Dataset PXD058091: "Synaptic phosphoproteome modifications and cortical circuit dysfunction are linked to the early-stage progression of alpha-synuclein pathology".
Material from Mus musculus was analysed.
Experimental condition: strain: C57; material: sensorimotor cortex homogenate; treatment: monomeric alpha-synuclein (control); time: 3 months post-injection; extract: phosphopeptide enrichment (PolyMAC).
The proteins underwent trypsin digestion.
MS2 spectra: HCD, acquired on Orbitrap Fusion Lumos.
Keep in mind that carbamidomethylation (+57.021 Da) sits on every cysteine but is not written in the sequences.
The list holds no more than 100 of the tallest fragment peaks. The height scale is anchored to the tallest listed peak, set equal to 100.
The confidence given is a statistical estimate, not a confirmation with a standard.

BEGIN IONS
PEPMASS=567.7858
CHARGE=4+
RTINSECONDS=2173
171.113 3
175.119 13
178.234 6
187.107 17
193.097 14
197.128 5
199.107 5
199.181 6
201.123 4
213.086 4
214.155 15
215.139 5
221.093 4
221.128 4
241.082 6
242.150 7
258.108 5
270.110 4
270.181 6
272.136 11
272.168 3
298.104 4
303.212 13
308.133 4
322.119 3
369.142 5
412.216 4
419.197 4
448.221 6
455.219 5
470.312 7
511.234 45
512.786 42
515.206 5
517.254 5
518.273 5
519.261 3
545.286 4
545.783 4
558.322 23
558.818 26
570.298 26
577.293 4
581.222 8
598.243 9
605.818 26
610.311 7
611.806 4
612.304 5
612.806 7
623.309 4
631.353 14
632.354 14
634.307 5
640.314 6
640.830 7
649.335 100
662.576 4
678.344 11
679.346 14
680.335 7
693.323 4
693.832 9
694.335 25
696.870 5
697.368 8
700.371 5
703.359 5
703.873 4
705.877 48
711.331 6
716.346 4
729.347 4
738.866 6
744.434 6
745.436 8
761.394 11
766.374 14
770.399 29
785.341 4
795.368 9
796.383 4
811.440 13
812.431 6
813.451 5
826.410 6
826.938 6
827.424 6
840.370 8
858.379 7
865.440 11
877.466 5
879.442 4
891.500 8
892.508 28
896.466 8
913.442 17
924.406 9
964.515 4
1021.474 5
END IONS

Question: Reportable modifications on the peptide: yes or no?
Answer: No, there is none to report.

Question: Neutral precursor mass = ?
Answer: 2267.114 Da. Working: subtract the proton mass 1.00728 from the m/z, then multiply by 4.

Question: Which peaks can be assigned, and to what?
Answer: y1 = 175.12, y7 = 811.44, y9^2 = 512.79, y10^2 = 570.30, y11^2 = 605.82, y12^2 = 649.34, y13^2 = 705.88, y14^2 = 770.40, y15^2 = 826.94, y16^2 = 877.47, b2 = 258.11, b5 = 515.21, b7 = 729.35, b8 = 858.38, y6-17 = 697.37, y13-18^2 = 696.87, y14-18^2 = 761.39, b2-17 = 241.08, b3-17 = 298.10, b4-17 = 369.14, b6-18 = 598.24, b7-18 = 711.33, b8-18 = 840.37

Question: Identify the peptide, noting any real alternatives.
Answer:
#1 QEGAETLELSADGRPVTTHTR | 99%

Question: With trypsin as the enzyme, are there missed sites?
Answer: Zero missed sites.

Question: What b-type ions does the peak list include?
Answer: b2, b5, b7 and b8.

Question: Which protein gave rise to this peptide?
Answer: Vesicular glutamate transporter 1 (Slc17a7, Q3TXX4), residues 27 to 47.

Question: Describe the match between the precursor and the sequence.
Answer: A theoretical m/z of 567.7858 puts the error at 0.0 ppm.